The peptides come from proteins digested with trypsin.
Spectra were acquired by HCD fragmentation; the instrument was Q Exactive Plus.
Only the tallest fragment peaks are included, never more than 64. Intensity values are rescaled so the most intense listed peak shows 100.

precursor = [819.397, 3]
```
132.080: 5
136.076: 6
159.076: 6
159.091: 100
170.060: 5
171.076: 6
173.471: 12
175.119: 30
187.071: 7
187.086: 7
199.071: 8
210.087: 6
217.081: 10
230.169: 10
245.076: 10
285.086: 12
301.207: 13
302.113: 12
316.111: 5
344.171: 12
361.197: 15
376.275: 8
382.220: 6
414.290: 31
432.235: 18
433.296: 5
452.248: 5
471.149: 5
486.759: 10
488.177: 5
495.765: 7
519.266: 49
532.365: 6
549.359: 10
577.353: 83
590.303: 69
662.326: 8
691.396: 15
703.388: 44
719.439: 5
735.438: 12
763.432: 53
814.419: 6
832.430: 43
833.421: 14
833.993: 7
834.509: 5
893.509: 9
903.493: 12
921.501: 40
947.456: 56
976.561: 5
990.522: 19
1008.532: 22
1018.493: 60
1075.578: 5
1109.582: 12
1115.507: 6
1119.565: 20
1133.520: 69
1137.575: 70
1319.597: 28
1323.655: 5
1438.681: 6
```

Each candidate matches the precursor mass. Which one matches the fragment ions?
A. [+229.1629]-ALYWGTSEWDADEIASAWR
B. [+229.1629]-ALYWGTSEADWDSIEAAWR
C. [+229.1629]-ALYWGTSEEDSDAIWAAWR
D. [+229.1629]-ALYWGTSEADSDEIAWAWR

The answer is A, [+229.1629]-ALYWGTSEWDADEIASAWR. Matched b and y ion counts: 20 for A, 15 for B, 11 for C and 13 for D.

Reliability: very high
Marked peaks: Imm-Y = 136.076 | internal GT = 159.076 | Imm-W = 159.091 | y1 = 175.119 | internal DA = 187.071 | internal SE-H2O = 199.071 | internal SE = 217.081 | whole tag = 230.169 | internal DE = 245.076 | b1 = 301.207 | internal WD = 302.113 | internal ADE = 316.111 | y2-NH3 = 344.171 | y2 = 361.197 | b2 = 414.290 | y3 = 432.235 | internal WDAD = 488.177 | y4 = 519.266 | a3 = 549.359 | b3 = 577.353 | y5 = 590.303 | y6 = 703.388 | a4 = 735.438 | b4 = 763.432 | y7-H2O = 814.419 | y7 = 832.430 | a6 = 893.509 | b6-H2O = 903.493 | b6 = 921.501 | y8 = 947.456 | b7-H2O = 990.522 | b7 = 1008.532 | y9 = 1018.493 | a8 = 1109.582 | y10-H2O = 1115.507 | b8-H2O = 1119.565 | y10 = 1133.520 | b8 = 1137.575 | y11 = 1319.597 | b9 = 1323.655 | b10 = 1438.681